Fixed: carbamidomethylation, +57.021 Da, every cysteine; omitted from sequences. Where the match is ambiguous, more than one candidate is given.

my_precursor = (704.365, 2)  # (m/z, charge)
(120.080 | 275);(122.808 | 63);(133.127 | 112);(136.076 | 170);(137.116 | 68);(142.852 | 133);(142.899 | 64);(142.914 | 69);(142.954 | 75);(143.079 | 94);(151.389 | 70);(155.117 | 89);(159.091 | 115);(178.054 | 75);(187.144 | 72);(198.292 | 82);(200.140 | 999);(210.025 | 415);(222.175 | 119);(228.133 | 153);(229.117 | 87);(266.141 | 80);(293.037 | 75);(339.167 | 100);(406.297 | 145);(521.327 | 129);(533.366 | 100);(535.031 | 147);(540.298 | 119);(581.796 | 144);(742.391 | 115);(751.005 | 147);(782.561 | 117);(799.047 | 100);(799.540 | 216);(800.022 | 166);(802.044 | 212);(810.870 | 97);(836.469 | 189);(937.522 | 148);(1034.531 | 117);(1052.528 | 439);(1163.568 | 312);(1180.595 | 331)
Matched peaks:
222.175,y2
406.297,y4
521.327,y5
836.469,y8
937.522,y9
1052.528,y10
1180.595,y11
228.133,b2
133.127,y1-H2O
1034.531,y10-H2O
1163.568,y11-NH3
581.796,y11-H2O++
339.167,b3-NH3
200.140,a2
229.117,internal DL
Potential peptides:
1. NIQDTSDLDAIAK(+4) (prob. 99%)
Elemental formula: C58H94[2H]4N16O24
Theoretical neutral mass: 1406.7191 Da
Bonds covered: 7 of 12
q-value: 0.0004

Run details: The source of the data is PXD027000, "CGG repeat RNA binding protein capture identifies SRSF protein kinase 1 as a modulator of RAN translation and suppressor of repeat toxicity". Material from Homo sapiens was analysed. Experimental condition: strain: HEK293T; material: cells; extract: FLAG pull-down of PP7-tagged RNA. Digestion of the proteins employed trypsin. The spectra come from Orbitrap Fusion, and fragmentation was by HCD.